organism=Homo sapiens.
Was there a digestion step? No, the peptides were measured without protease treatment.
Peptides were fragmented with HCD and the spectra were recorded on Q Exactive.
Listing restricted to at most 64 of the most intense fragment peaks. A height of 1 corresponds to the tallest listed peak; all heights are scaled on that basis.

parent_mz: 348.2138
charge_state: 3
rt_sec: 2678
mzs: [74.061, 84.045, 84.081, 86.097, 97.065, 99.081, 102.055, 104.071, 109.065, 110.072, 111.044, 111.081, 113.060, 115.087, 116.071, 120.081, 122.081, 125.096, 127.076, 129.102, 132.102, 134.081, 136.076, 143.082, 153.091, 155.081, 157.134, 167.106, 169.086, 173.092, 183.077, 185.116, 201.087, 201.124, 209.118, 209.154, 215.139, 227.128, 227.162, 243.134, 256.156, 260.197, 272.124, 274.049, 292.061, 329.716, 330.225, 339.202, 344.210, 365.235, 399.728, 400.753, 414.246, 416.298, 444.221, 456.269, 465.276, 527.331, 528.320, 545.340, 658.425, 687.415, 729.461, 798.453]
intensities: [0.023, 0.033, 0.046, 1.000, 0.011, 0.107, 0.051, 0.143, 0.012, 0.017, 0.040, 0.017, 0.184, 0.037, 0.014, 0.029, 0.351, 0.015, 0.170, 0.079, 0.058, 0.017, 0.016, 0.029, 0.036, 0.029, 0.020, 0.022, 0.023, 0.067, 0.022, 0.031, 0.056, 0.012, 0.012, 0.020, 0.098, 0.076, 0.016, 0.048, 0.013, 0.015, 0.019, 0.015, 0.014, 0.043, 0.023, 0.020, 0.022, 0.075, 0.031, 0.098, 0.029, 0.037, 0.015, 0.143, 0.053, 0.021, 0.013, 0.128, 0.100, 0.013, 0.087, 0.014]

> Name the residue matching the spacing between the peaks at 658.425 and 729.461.
Gap: 71.036 | Match: alanine (A) | Residue mass: 71.037

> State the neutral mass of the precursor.
Using (m/z − 1.00728) × 3, the mass is 1041.620 Da.

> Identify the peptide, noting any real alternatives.
  IEAAIERKI | 99%

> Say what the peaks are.
- y1, 132.102
- y2, 260.197
- y3, 416.298
- y4, 545.340
- y5, 658.425
- y5^2+, 329.716
- y6, 729.461
- y6^2+, 365.235
- y7^2+, 400.753
- y8^2+, 465.276
- b2, 243.134
- b8^2+, 456.269
- y4-18, 527.331
- y4-17, 528.320
- a2, 215.139
- internal-AA-28, 115.087
- internal-AA, 143.082
- internal-EA-28, 173.092
- internal-EA-18, 183.077
- internal-EA, 201.087
- internal-EAA, 272.124
- internal-ERK, 414.246
- imm E-18, 84.045
- imm K-17, 84.081
- imm L/I, 86.097
- imm E, 102.055

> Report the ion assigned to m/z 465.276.
The signal at m/z 465.276 corresponds to y8^2+, namely the last 8 residues (EAAIERKI), charge 2+.

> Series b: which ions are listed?
b2 and b8.

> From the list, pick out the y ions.
y1, y2, y3, y4, y5, y6, y7 and y8.

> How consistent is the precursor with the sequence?
The calculated m/z comes out at 348.2134, for an error of +1.3 ppm.